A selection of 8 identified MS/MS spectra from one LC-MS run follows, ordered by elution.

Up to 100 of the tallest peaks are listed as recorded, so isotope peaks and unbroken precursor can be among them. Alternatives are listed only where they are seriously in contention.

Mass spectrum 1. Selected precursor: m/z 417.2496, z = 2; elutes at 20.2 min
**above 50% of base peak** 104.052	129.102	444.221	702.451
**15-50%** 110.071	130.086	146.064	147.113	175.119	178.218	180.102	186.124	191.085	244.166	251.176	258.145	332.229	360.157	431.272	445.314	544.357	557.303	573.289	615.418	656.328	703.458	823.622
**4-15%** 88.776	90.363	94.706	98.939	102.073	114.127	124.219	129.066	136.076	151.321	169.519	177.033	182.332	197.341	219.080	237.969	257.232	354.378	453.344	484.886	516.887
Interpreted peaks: y1 (147.113), y3 (332.229), y4 (445.314), y6 (615.418), y7 (702.451), b2 (219.080), y1-H2O (129.102), y1-NH3 (130.086), a2 (191.085), int. SGL (258.145), M immonium (104.052), y7 isotope (703.458)
Best match: MSGLIGKK, 95%

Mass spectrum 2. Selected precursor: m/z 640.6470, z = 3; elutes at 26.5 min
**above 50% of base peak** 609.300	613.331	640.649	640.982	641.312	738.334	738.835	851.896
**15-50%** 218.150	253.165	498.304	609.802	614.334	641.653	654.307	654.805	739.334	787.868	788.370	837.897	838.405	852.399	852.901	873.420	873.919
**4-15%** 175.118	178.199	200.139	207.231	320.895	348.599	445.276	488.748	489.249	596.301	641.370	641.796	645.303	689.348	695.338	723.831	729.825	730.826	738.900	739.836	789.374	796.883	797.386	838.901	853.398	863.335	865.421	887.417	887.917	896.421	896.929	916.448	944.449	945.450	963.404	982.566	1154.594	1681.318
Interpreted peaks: y2 (218.150), y4 (445.276), y6 (689.348), y10 2+ (654.307), b4 (498.304), b5 (613.331), b11 2+ (738.334), b12 2+ (787.868), b13 2+ (851.896), b14 2+ (887.417), y2-H2O (200.139), y10-H2O 2+ (645.303), b2-NH3 (253.165), b5-NH3 (596.301), b11-NH3 2+ (729.825), parent 3+ (640.649), b5 isotope (614.334), parent 3+ isotope (640.982), parent 3+ 2nd isotope (641.312), parent 3+ 3rd isotope (641.653), y10 2+ isotope (654.805), b11 2+ isotope (738.835), b11 2+ 2nd isotope (739.334), b11 2+ 3rd isotope (739.836), b12 2+ isotope (788.370), b13 2+ isotope (852.399), b13 2+ 2nd isotope (852.901), b13 2+ 3rd isotope (853.398), b14 2+ isotope (887.917)
Best match: IRIDDWEM(+15.99)REDVQAK, 85%; alternatively IRIDDW(+15.99)EMREDVQAK, 15%
Same sequence; the site is what is uncertain.

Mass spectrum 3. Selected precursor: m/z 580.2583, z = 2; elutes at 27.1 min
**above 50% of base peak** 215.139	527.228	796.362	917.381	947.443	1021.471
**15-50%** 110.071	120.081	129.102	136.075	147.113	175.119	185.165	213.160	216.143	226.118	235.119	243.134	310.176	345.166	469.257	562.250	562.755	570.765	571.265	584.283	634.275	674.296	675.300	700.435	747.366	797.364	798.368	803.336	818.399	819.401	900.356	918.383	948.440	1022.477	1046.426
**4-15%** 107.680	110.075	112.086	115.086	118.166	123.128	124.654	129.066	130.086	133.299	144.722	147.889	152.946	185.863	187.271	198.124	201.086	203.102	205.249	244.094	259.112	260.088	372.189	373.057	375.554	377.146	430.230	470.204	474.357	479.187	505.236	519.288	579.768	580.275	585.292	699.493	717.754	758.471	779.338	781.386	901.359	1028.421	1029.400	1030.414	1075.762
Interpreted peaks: y1 (147.113), y2 (310.176), y3 (470.204), y4 (527.228), y5 (674.296), y6 (803.336), y7 (917.381), y8 (1046.426), b2 (243.134), y1-H2O (129.102), y1-NH3 (130.086), y7-NH3 (900.356), y8-H2O (1028.421), y8-NH3 (1029.400), a2 (215.139), F immonium (120.081), Y immonium (136.075), a2 isotope (216.143), y5 isotope (675.300), y7-NH3 isotope (901.359), y7 isotope (918.383)
Best match: LENEFGC(+57.02)YK, 99%
Likely also present: VLEALETNDR (2+), giving y1 (175.119), b2 (213.160), y4 (505.236), y5 (634.275), y6 (747.366), y7 (818.399), y8 (947.443)

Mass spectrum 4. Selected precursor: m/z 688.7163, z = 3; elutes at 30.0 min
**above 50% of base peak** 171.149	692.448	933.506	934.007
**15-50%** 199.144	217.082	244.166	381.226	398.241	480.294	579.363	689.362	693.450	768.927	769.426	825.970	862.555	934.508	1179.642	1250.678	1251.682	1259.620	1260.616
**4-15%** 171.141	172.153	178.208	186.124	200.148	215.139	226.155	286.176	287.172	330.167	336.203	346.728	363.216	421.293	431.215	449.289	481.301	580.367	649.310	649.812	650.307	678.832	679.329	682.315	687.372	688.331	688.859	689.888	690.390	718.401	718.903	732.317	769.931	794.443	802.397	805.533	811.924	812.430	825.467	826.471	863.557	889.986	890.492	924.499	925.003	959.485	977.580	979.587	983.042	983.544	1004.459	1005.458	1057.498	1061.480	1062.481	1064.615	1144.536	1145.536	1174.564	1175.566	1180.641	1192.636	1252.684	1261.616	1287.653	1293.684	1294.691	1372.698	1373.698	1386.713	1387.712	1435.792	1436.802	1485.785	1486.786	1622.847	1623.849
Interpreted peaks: y2 (244.166), y3 (381.226), y4 (480.294), y5 (579.363), y6 (692.448), y6 2+ (346.728), y7 (805.533), y8 (862.555), y9 (977.580), y10 (1064.615), y11 (1179.642), y12 (1250.678), y14 (1435.792), y14 2+ (718.401), y15 2+ (768.927), y16 2+ (825.467), y17 2+ (889.986), y18 2+ (933.506), y19 2+ (983.042), b2 (199.144), b3 (286.176), b13 (1259.620), b14 (1372.698), b15 (1485.785), y2-H2O (226.155), y3-H2O (363.216), y18-H2O 2+ (924.499), a2 (171.149), int. GK (186.124), int. LT (215.139), int. SE (217.082), int. TGK (287.172), int. SEL (330.167), int. VVH (336.203), int. SELT (431.215), int. IVVH (449.289), a2 isotope (172.153), b2 isotope (200.148), y4 isotope (481.301), y5 isotope (580.367), y6 isotope (693.450), y14 2+ isotope (718.903), y15 2+ isotope (769.426), y15 2+ 2nd isotope (769.931), y16 2+ isotope (825.970), y16 2+ 2nd isotope (826.471), y8 isotope (863.557), y17 2+ isotope (890.492), y18-H2O 2+ isotope (925.003), y18 2+ isotope (934.007), y18 2+ 2nd isotope (934.508), y19 2+ isotope (983.544), y11 isotope (1180.641), y12 isotope (1251.682), y12 2nd isotope (1252.684), b13 isotope (1260.616), b13 2nd isotope (1261.616), b14 isotope (1373.698), y14 isotope (1436.802), b15 isotope (1486.786)
Best match: VVSELTGKADSDGIIVVHPK, 99%

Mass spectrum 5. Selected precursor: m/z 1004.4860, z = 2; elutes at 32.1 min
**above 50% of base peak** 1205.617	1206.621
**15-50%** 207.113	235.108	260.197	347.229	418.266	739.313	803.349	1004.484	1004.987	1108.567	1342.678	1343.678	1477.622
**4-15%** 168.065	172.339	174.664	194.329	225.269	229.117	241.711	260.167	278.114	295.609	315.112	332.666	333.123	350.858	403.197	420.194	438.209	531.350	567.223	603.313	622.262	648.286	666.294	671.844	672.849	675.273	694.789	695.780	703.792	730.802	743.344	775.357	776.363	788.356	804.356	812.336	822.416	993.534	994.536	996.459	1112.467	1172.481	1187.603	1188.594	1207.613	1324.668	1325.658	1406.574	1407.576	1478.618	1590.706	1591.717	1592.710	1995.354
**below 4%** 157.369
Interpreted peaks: y2 (260.197), y3 (347.229), y4 (418.266), y5 (531.350), y9 (993.534), y10 (1108.567), y11 (1205.617), y11 2+ (603.313), y12 (1342.678), y12 2+ (671.844), b2 (235.108), b5 (567.223), b6 (666.294), b7 (803.349), b12 (1406.574), b12 2+ (703.792), b13 (1477.622), b13 2+ (739.313), b14 (1590.706), y11-H2O (1187.603), y11-NH3 (1188.594), y12-H2O (1324.668), y12-NH3 (1325.658), b6-H2O (648.286), b12-H2O 2+ (694.789), b13-NH3 2+ (730.802), a2 (207.113), a7 (775.357), parent 2+ (1004.484), int. YN (278.114), int. MNS-H2O (315.112), int. MNS (333.123), int. NSVH (438.209), int. PDYNNA (675.273), a7 isotope (776.363), b7 isotope (804.356), y9 isotope (994.536), parent 2+ isotope (1004.987), y11 isotope (1206.621), y12 isotope (1343.678), b12 isotope (1407.576), b13 isotope (1478.618), b14 isotope (1591.717), b14 2nd isotope (1592.710)
Best match: AYMNSVHPDYNNAIASLK, 99%

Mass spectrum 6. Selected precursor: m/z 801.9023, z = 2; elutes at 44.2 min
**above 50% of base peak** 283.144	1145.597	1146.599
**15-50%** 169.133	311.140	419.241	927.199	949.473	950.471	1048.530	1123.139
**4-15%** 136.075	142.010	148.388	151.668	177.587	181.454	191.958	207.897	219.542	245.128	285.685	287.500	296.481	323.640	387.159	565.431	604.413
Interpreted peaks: y3 (419.241), y8 (949.473), y10 (1145.597), b2 (311.140), a2 (283.144), int. FP (245.128), Y immonium (136.075), y8 isotope (950.471), y10 isotope (1146.599)
Best match: FYFPVSQISDFPR, 90%

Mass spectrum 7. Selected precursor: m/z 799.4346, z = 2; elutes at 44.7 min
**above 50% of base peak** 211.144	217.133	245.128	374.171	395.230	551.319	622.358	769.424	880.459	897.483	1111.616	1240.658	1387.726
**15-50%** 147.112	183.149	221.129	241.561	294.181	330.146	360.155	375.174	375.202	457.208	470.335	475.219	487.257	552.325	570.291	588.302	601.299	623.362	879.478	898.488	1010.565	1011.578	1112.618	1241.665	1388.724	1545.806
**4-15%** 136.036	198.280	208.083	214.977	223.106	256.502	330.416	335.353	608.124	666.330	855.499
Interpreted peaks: y1 (147.112), y2 (294.181), y3 (395.230), y5 (551.319), y6 (622.358), y7 (769.424), y8 (897.483), y9 (1010.565), y10 (1111.616), y11 (1240.658), y12 (1387.726), b2 (211.144), b4 (487.257), b5 (588.302), y8-H2O (879.478), y8-NH3 (880.459), b5-H2O (570.291), a2 (183.149), int. PF-CO (217.133), int. PF (245.128), int. PFE (374.171), int. FAGV (375.202), int. PFET (475.219), int. PFE isotope (375.174), y5 isotope (552.325), y6 isotope (623.362), y8 isotope (898.488), y10 isotope (1112.618), y11 isotope (1241.665), y12 isotope (1388.724)
Best match: IPFETIQFAGVTFK, 99%

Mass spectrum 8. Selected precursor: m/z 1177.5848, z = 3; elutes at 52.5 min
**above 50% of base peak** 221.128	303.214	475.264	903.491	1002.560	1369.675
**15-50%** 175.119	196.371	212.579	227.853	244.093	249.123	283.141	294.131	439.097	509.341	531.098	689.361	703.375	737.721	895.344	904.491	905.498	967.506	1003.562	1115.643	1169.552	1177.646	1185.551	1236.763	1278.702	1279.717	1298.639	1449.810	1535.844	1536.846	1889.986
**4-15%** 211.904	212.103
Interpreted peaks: y1 (175.119), y2 (303.214), y4 (475.264), y6 (703.375), y8 (903.491), y9 (1002.560), y10 (1115.643), y11 (1278.702), y14 (1535.844), b2 (249.123), b8-H2O (895.344), a2 (221.128), int. PN (212.103), int. PNA (283.141), y8 isotope (904.491), y8 2nd isotope (905.498), y9 isotope (1003.562), y14 isotope (1536.846)
Best match: TFETDGDFNQNIFLPNAASGLYLVTVIDGDKR, 90%

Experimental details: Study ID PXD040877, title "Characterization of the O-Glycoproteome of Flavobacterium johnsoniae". Sample: Flavobacterium johnsoniae UW101. Sample conditions: strain: UW101; extract: SDS-PAGE gel bands, trypsin digest. The enzyme used for digestion was trypsin. The peptides were measured on Orbitrap Fusion Lumos.